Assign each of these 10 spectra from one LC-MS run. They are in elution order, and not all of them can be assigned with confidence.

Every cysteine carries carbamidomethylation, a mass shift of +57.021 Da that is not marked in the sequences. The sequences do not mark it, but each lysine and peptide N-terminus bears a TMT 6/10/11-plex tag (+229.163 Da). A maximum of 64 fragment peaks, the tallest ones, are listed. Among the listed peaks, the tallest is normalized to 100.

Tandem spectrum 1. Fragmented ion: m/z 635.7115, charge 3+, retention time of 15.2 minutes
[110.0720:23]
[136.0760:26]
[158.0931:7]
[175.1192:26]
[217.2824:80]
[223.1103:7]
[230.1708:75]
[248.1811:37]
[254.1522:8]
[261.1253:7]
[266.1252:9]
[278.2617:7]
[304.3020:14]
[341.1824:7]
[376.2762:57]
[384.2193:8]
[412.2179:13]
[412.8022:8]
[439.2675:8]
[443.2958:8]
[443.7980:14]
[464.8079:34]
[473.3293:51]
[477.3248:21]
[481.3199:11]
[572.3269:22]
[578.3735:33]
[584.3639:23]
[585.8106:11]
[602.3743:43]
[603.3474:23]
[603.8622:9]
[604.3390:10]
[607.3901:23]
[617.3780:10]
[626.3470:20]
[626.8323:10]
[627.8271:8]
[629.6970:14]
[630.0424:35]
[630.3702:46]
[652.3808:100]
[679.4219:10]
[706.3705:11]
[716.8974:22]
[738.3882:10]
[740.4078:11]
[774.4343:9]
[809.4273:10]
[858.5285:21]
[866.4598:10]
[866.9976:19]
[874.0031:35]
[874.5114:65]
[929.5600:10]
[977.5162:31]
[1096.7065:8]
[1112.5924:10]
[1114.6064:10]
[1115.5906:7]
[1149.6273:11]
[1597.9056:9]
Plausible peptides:
* KANRPYDEPK (90%)
Neutral mass: 1904.113 Da
Peaks accounted for: 376.28 [y1], 473.33 [y2], 602.37 [y3], 977.52 [y6], 464.81 [b4^2+], 652.38 [b7^2+], 716.90 [b8^2+], 584.36 [y3-H2O], 136.08 [Y immonium], 230.17 [cleaved tag]

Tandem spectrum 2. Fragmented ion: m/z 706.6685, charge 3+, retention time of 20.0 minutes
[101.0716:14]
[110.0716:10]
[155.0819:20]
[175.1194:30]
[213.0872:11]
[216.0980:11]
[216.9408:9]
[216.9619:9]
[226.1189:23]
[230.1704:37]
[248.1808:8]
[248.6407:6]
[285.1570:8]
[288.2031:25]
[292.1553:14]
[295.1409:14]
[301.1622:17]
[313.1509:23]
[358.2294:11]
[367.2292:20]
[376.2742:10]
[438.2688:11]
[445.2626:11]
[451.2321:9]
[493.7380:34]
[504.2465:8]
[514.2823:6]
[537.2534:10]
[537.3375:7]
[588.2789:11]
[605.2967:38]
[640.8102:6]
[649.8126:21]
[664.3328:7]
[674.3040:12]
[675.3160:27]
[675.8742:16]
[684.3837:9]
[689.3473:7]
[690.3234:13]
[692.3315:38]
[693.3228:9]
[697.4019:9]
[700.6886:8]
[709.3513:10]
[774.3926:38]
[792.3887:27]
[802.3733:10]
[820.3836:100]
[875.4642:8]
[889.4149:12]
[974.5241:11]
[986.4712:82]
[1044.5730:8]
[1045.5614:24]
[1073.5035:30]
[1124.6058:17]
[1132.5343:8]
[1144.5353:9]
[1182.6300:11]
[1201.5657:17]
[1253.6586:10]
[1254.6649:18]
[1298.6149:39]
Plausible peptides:
* QSCSQPGASPDVSHFER (99%)
Neutral mass: 2116.984 Da
Peaks accounted for: 175.12 [y1], 451.23 [y3], 226.12 [y3^2+], 675.32 [y5], 774.39 [y6], 889.41 [y7], 986.47 [y8], 493.74 [y8^2+], 1073.50 [y9], 537.25 [y9^2+], 1144.54 [y10], 1201.57 [y11], 1298.61 [y12], 649.81 [y12^2+], 358.23 [b1], 445.26 [b2], 605.30 [b3], 692.33 [b4], 820.38 [b5], 1132.53 [b9], 640.81 [y12-H2O^2+], 674.30 [b4-H2O], 802.37 [b5-H2O], 664.33 [a4], 792.39 [a5], 155.08 [int(PG)], 213.09 [int(PD)], 216.10 [int(SQ)], 295.14 [int(SQP-H2O)], 313.15 [int(SQP)], 101.07 [Q immonium], 110.07 [H immonium], 230.17 [cleaved tag]

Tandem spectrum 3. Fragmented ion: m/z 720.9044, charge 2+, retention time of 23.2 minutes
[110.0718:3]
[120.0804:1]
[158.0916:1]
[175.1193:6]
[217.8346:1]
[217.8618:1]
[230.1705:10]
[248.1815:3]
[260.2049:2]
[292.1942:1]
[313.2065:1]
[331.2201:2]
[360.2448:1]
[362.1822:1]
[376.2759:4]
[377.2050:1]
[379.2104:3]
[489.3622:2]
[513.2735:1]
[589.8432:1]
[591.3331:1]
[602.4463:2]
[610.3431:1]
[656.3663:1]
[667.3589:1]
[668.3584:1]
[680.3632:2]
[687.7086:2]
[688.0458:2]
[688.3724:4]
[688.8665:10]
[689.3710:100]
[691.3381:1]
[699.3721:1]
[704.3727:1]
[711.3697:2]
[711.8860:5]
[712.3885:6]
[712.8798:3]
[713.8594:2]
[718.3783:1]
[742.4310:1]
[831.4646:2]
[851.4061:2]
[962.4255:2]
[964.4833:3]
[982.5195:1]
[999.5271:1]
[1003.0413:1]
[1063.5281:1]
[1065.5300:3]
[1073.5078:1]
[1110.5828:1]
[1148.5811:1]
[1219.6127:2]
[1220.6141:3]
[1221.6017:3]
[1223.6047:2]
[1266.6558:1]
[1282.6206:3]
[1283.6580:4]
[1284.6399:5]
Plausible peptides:
* TQQMLHGLQR (90%)
Neutral mass: 1439.794 Da
Peaks accounted for: 175.12 [y1], 610.34 [y5], 982.52 [y8], 1110.58 [y9], 331.22 [b1], 718.38 [b4], 831.46 [b5], 513.27 [b7^2+], 158.09 [y1-NH3], 711.89 [precursor-H2O^2+], 712.39 [precursor-NH3^2+], 110.07 [H immonium], 230.17 [cleaved tag]

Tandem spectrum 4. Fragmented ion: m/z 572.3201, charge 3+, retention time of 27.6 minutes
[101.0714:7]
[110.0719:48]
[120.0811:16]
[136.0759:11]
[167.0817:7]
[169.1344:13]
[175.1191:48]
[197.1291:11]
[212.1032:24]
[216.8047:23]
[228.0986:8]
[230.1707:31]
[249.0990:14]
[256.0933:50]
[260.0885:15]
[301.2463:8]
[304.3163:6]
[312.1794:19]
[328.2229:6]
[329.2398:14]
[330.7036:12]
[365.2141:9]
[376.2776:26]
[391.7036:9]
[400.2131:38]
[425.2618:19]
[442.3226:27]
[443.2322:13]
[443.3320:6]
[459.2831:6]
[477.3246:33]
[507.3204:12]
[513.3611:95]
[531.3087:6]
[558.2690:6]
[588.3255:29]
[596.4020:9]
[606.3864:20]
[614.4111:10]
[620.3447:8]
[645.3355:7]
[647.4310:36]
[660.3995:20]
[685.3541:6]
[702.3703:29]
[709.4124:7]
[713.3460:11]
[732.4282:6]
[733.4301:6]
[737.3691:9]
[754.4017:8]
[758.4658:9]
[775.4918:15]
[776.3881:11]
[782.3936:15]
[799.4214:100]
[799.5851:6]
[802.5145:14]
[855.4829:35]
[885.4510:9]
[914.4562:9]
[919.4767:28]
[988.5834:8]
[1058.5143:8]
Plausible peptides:
* LEGCSHPVVMK (90%)
Neutral mass: 1713.938 Da
Peaks accounted for: 376.28 [y1], 507.32 [y2], 606.39 [y3], 802.51 [y5], 776.39 [b5], 110.07 [H immonium], 230.17 [cleaved tag]
Probable co-eluting peptide: VLAM[+15.9949]SGDPNYLHR [z=3] - 175.12 [y1], 312.18 [y2], 513.36 [b3], 660.40 [b4], 702.37 [y5], 914.46 [y7], 919.48 [b7], 1058.51 [y9]

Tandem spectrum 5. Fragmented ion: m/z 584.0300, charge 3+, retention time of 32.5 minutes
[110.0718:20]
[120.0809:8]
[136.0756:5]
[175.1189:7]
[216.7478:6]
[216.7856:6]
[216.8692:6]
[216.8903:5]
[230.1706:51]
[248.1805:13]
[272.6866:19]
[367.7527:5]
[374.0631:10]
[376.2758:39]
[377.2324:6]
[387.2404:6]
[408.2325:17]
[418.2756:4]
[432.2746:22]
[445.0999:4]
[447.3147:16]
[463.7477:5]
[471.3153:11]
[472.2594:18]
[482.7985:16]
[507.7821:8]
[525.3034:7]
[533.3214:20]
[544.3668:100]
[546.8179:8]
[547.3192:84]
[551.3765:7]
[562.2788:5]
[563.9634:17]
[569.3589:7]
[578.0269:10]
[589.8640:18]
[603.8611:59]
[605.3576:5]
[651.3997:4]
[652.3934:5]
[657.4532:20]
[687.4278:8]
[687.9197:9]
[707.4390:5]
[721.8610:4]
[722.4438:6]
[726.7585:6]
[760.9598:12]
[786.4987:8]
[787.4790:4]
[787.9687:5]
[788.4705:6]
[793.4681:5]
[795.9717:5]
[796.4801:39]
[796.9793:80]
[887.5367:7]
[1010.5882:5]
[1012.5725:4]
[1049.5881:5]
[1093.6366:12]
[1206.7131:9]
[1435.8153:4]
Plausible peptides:
* FKETELPAK (99%)
Neutral mass: 1749.068 Da
Peaks accounted for: 376.28 [y1], 447.31 [y2], 544.37 [y3], 272.69 [y3^2+], 657.45 [y4], 786.50 [y5], 887.54 [y6], 687.43 [y8^2+], 367.75 [b2^2+], 432.27 [b3^2+], 482.80 [b4^2+], 1093.64 [b5], 547.32 [b5^2+], 1206.71 [b6], 603.86 [b6^2+], 652.39 [b7^2+], 578.03 [precursor-H2O^3+], 120.08 [F immonium], 230.17 [cleaved tag]

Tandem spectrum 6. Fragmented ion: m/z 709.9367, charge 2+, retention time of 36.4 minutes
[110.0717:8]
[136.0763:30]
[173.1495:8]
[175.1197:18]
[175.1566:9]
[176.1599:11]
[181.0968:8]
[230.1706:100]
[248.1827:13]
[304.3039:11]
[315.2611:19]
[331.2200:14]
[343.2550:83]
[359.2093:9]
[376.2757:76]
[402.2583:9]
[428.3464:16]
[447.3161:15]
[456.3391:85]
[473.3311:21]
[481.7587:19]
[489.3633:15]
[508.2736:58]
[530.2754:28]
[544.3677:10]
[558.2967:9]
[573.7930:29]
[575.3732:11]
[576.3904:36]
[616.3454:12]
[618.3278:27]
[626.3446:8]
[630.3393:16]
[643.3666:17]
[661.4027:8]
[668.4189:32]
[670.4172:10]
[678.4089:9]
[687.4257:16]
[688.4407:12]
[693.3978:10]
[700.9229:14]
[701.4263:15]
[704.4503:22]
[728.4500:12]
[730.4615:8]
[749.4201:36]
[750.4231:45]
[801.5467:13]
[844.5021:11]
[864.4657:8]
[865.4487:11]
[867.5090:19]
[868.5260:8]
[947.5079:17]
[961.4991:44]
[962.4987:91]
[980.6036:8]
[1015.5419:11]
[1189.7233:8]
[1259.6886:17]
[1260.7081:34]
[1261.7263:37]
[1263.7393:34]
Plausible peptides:
* TATDLLQAK (90%)
Neutral mass: 1417.859 Da
Peaks accounted for: 376.28 [y1], 447.32 [y2], 575.37 [y3], 801.55 [y5], 331.22 [b1], 402.26 [b2], 618.33 [b4], 844.50 [b6], 700.92 [precursor-H2O^2+], 701.43 [precursor-NH3^2+], 230.17 [cleaved tag]

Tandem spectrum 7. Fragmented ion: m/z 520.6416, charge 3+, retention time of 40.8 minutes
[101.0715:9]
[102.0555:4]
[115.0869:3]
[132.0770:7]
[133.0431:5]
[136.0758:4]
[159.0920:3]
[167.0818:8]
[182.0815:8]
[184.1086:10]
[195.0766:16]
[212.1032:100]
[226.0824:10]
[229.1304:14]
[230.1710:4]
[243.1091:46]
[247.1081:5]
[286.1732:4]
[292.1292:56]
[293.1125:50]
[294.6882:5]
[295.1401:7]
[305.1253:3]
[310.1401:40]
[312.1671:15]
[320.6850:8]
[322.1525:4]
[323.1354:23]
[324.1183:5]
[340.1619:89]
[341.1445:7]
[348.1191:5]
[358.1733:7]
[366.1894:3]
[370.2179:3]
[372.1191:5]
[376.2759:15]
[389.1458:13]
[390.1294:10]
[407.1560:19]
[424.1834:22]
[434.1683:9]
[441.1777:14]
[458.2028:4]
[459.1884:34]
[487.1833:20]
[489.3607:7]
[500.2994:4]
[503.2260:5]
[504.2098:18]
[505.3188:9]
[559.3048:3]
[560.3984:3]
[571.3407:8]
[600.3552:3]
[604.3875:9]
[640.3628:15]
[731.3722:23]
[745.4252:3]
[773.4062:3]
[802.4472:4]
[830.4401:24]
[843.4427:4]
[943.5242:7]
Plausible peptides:
* QLENELDLK (90%)
Neutral mass: 1558.903 Da
Peaks accounted for: 376.28 [y1], 489.36 [y2], 604.39 [y3], 600.36 [b3], 843.44 [b5], 943.52 [y6-NH3], 101.07 [Q immonium], 102.06 [E immonium], 230.17 [cleaved tag]

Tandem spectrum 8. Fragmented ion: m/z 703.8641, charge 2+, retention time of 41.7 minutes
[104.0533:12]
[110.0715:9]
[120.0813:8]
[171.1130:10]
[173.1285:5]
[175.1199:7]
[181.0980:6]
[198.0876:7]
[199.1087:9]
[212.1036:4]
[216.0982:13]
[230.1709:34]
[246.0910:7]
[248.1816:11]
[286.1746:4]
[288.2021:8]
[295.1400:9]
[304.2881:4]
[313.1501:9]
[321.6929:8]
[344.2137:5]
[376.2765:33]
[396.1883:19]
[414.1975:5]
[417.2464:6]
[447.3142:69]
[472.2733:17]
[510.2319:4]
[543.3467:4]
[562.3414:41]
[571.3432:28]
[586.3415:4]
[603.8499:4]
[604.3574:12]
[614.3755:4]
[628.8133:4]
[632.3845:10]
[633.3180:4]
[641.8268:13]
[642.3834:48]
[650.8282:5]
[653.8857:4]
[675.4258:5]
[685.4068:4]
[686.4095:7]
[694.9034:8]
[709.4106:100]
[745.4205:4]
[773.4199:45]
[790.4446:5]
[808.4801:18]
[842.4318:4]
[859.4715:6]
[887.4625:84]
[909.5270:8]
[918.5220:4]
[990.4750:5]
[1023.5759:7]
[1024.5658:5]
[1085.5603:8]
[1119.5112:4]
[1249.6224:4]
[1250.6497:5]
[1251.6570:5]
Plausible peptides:
* DLSQMADELR (65%)
* DLAQM[+15.9949]ADELR (25%)
More than one peptide fits the precursor and some of the fragments.
Neutral mass: 1405.714 Da
Peaks accounted for, assuming the first: 175.12 [y1], 288.20 [y2], 417.25 [y3], 990.48 [b7], 1119.51 [b8], 104.05 [M immonium], 230.17 [cleaved tag]

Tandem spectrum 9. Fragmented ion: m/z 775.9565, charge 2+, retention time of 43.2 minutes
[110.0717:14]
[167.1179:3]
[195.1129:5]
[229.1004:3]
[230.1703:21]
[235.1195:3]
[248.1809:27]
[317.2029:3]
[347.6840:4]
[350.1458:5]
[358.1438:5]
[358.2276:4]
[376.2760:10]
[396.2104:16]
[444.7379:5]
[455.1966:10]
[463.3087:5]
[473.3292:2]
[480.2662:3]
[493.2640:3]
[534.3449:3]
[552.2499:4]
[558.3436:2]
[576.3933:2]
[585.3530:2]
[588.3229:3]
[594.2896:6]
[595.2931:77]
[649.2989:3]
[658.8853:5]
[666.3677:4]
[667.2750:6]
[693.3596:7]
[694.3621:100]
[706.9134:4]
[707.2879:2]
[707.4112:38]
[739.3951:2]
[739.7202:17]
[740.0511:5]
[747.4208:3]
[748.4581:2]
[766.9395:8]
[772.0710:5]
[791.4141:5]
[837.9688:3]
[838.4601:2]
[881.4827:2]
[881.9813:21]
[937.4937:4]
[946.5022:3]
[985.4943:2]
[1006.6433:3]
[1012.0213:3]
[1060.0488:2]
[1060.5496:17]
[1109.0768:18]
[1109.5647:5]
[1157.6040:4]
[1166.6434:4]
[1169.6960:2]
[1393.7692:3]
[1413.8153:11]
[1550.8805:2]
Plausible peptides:
* QSLSQMLSAK (90%)
Neutral mass: 1549.898 Da
Peaks accounted for: 376.28 [y1], 534.34 [y3], 358.23 [b1], 558.34 [b3], 1157.60 [b9-H2O], 766.94 [precursor-H2O^2+], 230.17 [cleaved tag]

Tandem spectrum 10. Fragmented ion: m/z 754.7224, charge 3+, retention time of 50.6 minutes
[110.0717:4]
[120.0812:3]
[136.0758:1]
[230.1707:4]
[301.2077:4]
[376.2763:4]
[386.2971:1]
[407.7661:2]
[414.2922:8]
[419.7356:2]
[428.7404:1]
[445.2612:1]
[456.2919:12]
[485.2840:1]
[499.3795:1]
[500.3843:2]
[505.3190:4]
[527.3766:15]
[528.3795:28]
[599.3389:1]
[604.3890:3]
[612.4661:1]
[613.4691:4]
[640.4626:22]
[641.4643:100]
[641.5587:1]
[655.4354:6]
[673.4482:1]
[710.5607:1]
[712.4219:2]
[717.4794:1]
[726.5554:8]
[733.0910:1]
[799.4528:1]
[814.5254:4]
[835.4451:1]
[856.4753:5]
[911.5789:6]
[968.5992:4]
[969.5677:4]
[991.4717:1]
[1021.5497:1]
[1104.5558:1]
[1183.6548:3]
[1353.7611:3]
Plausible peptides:
* LTEDFVSHLETELEQSR (90%)
Neutral mass: 2261.145 Da
Peaks accounted for: 991.47 [y8], 1104.56 [y9], 835.45 [b5], 1021.55 [b7], 110.07 [H immonium], 120.08 [F immonium], 230.17 [cleaved tag]
Probable co-eluting peptide: NTPGLSGLVDLGPPLVEK [z=3] - 376.28 [y1], 445.26 [b2], 505.32 [y2], 599.34 [b4], 604.39 [y3], 712.42 [b5], 799.45 [b6], 814.53 [y5], 856.48 [b7], 911.58 [y6], 968.60 [y7], 1183.65 [b10], 1353.76 [b12]

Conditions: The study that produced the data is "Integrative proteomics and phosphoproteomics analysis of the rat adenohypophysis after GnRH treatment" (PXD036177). Taxon: Rattus norvegicus. Recorded for this sample: material: adenohypophysis; multiplexed conditions: negative control and GnRH (gonadorelin) treated. Digestion: trypsin. MS/MS on Q Exactive HF, fragmentation by HCD.